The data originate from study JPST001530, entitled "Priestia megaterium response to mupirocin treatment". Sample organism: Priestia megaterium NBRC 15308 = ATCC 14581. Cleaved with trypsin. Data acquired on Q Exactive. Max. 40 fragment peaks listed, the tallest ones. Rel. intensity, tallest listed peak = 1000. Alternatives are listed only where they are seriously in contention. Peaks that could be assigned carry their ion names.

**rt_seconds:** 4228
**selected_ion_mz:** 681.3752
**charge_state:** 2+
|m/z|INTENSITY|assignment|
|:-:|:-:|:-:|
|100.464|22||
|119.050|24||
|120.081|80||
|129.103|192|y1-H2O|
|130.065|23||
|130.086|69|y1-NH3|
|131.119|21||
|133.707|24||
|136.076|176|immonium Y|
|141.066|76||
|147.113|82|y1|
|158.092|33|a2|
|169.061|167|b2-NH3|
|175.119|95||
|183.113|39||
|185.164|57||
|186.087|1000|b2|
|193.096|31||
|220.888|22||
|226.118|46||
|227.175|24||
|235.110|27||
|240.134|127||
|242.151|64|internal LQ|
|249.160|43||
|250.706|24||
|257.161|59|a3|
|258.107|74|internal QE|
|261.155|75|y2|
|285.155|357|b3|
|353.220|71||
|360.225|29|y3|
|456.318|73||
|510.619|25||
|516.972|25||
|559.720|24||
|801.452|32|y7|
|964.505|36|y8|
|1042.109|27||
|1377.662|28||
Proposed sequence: ANVLYALQEVNK
Confidence: firm, 99%
Calculated monoisotopic mass: 1360.7351 Da
Precursor error: +0.6 ppm
Share of listed intensity explained: 69%
Bond coverage: 7 of 11
Observed mass: 1360.736 Da
Stretches of unproven order: A1-N2, A6-E9